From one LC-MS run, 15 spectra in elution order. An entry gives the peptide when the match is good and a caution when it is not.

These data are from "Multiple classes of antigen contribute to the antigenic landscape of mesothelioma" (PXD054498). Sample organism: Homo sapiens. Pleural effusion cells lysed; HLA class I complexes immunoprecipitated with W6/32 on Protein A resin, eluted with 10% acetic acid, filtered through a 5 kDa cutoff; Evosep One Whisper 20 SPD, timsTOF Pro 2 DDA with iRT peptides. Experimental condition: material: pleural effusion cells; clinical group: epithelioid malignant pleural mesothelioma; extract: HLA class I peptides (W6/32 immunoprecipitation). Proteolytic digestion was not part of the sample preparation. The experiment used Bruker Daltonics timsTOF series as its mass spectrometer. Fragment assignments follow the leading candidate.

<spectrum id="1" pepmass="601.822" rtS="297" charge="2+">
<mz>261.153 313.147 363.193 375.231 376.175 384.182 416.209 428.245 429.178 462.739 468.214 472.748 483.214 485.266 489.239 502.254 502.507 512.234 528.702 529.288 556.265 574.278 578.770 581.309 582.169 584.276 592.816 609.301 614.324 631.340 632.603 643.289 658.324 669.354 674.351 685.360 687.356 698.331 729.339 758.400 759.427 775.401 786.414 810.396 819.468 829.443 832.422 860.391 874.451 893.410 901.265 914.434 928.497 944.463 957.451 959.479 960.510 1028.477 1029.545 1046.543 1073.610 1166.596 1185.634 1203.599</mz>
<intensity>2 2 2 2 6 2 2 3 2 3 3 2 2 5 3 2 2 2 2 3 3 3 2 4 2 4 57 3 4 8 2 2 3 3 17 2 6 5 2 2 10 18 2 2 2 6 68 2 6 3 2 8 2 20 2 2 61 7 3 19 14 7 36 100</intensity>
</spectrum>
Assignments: 375.23 (y3 +VTR), 674.35 (y6 +NGQ), 775.40 (y7 +T), 832.42 (y8 +G), 960.51 (y9 +K), 1073.61 (y10 +I), 428.25 (b4), 529.29 (b5 +T), 810.40 (b8-H2O), 592.82 (precursor-H2O²⁺)
Call: EIKGTNGQVTR (90%)
Probably mixed in: GTTADKIAADNK, charge 2, m/z 602.81; its peaks: 261.15 (y2), 376.18 (y3), 574.28 (b6), 631.34 (y6), 687.36 (b7), 758.40 (b8), 759.43 (y7), 829.44 (b9), 874.45 (y8), 944.46 (b10), 1046.54 (y10)

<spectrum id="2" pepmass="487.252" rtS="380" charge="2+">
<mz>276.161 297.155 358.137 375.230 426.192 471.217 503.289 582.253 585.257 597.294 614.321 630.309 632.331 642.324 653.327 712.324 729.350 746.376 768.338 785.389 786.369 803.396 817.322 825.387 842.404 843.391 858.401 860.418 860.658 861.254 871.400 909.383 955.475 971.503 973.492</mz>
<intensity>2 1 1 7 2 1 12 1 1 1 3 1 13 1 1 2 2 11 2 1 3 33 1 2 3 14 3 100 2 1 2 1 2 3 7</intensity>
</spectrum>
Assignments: 503.29 (y5), 632.33 (y6 +E), 746.38 (y7 +N), 860.42 (y8 +N), 471.22 (b4), 842.40 (b8), 614.32 (y6-H2O), 729.35 (y7-NH3), 843.39 (y8-NH3), 825.39 (b8-NH3), 973.49 (precursor), 358.14 (internal NNE)
Call: LNNEGSLNL (90%) / LNENQVRT (10%)
More than one sequence is compatible with the scan.

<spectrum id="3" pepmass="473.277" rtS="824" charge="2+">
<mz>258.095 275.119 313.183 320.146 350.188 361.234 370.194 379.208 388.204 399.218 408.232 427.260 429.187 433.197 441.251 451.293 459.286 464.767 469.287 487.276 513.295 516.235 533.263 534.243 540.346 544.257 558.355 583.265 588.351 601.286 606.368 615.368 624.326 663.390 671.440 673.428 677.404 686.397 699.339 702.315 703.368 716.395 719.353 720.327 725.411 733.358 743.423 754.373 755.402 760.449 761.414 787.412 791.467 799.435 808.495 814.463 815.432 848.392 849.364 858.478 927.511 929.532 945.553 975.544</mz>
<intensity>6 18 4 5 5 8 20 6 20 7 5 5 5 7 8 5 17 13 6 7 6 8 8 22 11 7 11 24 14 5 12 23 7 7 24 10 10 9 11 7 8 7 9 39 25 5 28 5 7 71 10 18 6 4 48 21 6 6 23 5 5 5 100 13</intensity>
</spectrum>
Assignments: 459.29 (y4), 558.36 (y5 +V), 671.44 (y6 +I), 808.50 (y7 +H), 275.12 (b2 +HH), 388.20 (b3 +I), 487.28 (b4 +V), 615.37 (b5 +K), 743.42 (b6 +Q), 814.46 (b7 +A), 313.18 (y3-H2O), 791.47 (y7-NH3), 370.19 (b3-H2O), 725.41 (b6-H2O), 399.22 (b7-NH3²⁺), 464.77 (precursor-NH3²⁺), 945.55 (precursor), 427.26 (internal VKQA)
Call: HHIVKQAL (90%)

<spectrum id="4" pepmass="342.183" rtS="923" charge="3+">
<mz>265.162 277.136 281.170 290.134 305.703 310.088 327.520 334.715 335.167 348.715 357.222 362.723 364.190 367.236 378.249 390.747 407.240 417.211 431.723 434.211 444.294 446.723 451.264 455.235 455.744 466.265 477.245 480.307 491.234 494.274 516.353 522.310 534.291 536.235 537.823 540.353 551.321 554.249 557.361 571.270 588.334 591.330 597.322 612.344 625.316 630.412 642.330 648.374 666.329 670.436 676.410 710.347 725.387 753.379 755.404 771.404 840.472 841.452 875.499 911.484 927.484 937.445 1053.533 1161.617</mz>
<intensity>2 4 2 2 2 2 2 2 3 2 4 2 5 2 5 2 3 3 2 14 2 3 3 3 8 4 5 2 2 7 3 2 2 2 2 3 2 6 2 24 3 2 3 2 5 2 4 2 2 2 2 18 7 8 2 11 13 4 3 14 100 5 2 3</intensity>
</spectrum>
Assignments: no assignments
Call: unknown

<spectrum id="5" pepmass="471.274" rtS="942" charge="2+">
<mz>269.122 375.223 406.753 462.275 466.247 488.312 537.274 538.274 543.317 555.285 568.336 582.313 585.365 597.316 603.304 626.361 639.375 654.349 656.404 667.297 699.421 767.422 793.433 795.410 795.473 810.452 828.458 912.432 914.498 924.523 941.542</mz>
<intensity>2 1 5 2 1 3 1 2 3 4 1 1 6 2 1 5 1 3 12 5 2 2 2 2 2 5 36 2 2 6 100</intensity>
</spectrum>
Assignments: 488.31 (y4), 585.37 (y5 +P), 656.40 (y6 +A), 406.75 (y7²⁺ +R), 555.29 (b5), 654.35 (b6 +V), 810.45 (b7 +R), 568.34 (y5-NH3), 639.38 (y6-NH3), 795.47 (y7-NH3), 269.12 (b2-NH3), 537.27 (b5-H2O), 793.43 (b7-NH3), 626.36 (a6), 462.28 (precursor-H2O²⁺), 941.54 (precursor)
Call: ERAPTVRL (99%)

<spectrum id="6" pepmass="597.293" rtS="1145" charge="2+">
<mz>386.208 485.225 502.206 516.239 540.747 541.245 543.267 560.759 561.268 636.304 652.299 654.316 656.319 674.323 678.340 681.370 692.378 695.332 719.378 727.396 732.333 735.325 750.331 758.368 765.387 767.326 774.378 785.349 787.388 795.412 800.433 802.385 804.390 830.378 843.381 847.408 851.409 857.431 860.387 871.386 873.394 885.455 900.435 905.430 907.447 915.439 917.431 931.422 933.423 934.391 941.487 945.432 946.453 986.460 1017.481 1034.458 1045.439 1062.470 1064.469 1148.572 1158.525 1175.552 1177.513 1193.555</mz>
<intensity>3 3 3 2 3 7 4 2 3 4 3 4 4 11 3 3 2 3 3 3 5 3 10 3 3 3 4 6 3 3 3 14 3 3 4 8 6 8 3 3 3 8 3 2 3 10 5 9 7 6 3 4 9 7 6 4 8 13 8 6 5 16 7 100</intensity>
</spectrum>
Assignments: no assignments
Call: no peptide assigned

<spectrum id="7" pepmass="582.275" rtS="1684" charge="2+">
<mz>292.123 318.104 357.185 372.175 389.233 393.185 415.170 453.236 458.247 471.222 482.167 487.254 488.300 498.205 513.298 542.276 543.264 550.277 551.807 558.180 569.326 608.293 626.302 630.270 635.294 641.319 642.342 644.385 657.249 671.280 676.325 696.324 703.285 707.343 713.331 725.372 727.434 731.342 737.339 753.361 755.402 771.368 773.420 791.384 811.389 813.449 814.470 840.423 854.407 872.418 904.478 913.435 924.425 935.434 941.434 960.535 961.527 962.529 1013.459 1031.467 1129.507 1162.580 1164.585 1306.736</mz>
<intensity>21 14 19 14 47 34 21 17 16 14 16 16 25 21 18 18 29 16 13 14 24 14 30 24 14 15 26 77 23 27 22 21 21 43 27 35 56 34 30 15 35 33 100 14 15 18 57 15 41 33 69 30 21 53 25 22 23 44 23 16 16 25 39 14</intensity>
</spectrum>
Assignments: 292.12 (y2 +SW), 393.19 (y3 +T), 935.43 (y8), 771.37 (b7), 872.42 (b8 +T), 453.24 (b4-H2O), 753.36 (b7-H2O), 854.41 (b8-H2O), 941.43 (b9-H2O), 471.22 (b9-H2O²⁺)
Call: EVKNGGWTSW (80%)

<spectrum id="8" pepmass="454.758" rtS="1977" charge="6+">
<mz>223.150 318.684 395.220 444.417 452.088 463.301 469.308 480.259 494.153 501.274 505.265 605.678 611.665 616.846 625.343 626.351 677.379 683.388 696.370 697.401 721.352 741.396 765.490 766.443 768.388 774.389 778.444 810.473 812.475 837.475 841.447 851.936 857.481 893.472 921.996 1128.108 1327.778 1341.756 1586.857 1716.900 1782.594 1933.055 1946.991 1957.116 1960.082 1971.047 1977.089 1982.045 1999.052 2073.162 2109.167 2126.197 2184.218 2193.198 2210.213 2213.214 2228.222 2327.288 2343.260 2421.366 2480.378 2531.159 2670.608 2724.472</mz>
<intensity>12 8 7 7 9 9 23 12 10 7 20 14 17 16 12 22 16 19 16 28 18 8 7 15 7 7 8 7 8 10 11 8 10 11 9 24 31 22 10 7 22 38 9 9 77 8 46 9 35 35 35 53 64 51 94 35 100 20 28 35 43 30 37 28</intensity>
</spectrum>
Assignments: no assignments
Call: unidentified

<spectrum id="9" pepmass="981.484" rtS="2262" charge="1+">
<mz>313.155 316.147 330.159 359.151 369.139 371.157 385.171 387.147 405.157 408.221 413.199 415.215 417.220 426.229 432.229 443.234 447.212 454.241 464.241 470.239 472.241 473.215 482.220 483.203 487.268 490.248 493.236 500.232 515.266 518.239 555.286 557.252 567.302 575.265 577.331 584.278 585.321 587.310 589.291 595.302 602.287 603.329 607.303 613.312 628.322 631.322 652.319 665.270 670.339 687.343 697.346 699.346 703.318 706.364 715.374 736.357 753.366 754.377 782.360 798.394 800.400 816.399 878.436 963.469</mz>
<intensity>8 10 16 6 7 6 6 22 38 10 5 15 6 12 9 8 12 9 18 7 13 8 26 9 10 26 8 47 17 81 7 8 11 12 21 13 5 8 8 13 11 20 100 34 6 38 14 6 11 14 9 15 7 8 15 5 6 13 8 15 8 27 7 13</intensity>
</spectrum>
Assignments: 464.24 (y4), 577.33 (y5 +L), 706.36 (y6 +E), 405.16 (b4), 518.24 (b5 +L), 631.32 (b6 +I), 816.40 (b8 +GQ), 387.15 (b4-H2O), 500.23 (b5-H2O), 613.31 (b6-H2O), 670.34 (b7-H2O), 798.39 (b8-H2O), 490.25 (a5), 603.33 (a6), 963.47 (precursor-H2O), 330.16 (internal SEL)
Call: STSELIGQF (95%)

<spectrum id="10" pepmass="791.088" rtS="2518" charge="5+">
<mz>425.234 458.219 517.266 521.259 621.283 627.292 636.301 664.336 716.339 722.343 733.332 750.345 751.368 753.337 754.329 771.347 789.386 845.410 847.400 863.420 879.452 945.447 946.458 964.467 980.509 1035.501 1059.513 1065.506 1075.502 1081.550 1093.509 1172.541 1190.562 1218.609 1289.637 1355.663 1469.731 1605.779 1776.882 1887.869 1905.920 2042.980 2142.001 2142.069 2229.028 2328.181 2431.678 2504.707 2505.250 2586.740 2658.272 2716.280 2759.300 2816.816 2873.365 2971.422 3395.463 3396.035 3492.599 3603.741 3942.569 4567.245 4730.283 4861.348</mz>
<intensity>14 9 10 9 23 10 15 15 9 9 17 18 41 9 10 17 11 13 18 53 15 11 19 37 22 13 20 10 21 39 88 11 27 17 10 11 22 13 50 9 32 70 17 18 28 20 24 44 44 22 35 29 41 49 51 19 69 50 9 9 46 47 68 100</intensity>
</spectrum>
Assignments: no assignments
Call: none found

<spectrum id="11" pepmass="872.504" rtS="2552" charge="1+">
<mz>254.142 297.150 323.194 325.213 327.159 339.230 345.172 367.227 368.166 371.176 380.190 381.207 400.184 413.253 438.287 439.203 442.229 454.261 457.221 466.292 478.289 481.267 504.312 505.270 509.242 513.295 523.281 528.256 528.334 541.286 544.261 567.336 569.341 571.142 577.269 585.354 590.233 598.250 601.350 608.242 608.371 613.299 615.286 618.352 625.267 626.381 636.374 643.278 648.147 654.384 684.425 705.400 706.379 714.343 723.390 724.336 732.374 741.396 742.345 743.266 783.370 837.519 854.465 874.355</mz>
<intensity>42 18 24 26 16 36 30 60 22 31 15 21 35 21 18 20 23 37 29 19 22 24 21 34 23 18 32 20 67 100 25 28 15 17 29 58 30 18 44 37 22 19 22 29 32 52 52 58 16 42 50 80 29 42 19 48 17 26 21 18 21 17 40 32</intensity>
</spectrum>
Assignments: 528.33 (y5), 585.35 (y6 +G), 684.43 (y7 +V), 345.17 (b4), 442.23 (b5 +P), 541.29 (b6 +V), 654.38 (b7 +L), 741.40 (b8 +S), 567.34 (y6-H2O), 327.16 (b4-H2O), 523.28 (b6-H2O), 636.37 (b7-H2O), 723.39 (b8-H2O), 513.30 (a6), 626.38 (a7), 854.47 (precursor-H2O), 367.23 (internal GPVL)
Call: STVGPVLSI (98%)

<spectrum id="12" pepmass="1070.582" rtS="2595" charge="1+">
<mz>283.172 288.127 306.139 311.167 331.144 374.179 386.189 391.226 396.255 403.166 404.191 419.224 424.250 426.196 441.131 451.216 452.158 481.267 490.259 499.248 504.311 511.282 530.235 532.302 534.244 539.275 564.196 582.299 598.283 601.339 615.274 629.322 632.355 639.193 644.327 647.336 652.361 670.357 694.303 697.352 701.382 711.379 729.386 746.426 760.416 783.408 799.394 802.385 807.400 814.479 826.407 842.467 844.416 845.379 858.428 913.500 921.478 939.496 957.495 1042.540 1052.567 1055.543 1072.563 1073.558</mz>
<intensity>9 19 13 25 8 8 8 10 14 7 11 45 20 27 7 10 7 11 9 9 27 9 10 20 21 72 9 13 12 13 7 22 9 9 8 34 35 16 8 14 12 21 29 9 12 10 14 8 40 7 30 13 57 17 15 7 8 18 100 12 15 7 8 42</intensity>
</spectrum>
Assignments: 306.14 (y3 +CAL), 419.22 (y4 +L), 532.30 (y5 +L), 647.34 (y6 +D), 760.42 (y7 +L), 311.17 (b3 +VNP), 424.25 (b4 +L), 539.28 (b5 +D), 652.36 (b6 +L), 939.50 (b9 +LCA), 629.32 (y6-H2O), 921.48 (b9-H2O), 283.17 (a3), 396.26 (a4), 511.28 (a5), 1052.57 (precursor-H2O)
Call: VNPLDLLCAL (95%)

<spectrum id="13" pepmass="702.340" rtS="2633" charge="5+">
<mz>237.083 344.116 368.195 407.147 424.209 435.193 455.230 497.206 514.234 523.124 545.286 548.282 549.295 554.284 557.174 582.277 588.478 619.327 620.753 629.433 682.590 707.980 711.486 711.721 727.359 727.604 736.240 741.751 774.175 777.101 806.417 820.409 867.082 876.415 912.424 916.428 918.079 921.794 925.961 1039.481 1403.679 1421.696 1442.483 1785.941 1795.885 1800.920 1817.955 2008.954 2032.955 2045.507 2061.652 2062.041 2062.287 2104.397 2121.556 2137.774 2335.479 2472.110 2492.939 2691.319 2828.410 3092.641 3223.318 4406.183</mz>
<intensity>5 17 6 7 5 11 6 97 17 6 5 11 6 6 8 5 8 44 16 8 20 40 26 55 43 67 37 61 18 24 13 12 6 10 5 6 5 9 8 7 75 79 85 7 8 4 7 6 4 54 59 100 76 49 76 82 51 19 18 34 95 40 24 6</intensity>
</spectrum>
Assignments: no assignments
Call: not identified

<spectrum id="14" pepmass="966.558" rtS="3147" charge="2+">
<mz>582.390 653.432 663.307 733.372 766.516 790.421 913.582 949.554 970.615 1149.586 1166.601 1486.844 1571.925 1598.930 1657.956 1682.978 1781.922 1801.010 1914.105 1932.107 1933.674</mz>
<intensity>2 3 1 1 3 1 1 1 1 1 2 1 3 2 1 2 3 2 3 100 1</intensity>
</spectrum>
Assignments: 790.42 (y8), 1166.60 (y12), 582.39 (b5), 653.43 (b6 +A), 766.52 (b7 +I), 913.58 (b8 +F), 970.62 (b9 +G), 1598.93 (b16), 1801.01 (b18 +TT), 1149.59 (y12-NH3), 1932.11 (precursor)
Call: [+42.0106]-AVKKIAIFGATGQTGLTTL (90%)

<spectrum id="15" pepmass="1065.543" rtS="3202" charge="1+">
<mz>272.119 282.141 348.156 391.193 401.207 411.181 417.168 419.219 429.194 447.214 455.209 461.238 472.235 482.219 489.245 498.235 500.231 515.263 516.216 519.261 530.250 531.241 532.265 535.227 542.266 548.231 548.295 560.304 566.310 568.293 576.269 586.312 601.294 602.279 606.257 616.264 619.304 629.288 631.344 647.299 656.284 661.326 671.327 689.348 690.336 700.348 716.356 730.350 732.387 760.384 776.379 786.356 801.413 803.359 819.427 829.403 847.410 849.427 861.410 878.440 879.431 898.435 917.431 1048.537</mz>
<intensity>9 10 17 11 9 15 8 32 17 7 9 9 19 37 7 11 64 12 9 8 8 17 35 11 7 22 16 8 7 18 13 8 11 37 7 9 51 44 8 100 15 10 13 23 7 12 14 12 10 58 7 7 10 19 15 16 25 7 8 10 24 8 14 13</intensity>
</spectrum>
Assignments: 566.31 (y5), 429.19 (b4), 500.23 (b5 +A), 647.30 (b6 +F), 760.38 (b7 +L), 847.41 (b8 +S), 548.30 (y5-H2O), 819.43 (y8-H2O), 482.22 (b5-H2O), 629.29 (b6-H2O), 829.40 (b8-H2O), 472.24 (a5), 619.30 (a6), 732.39 (a7), 272.12 (internal AEA), 348.16 (internal EAF), 419.22 (internal AFLS), 461.24 (internal EAFL)
Call: EVAEAFLSSL (95%)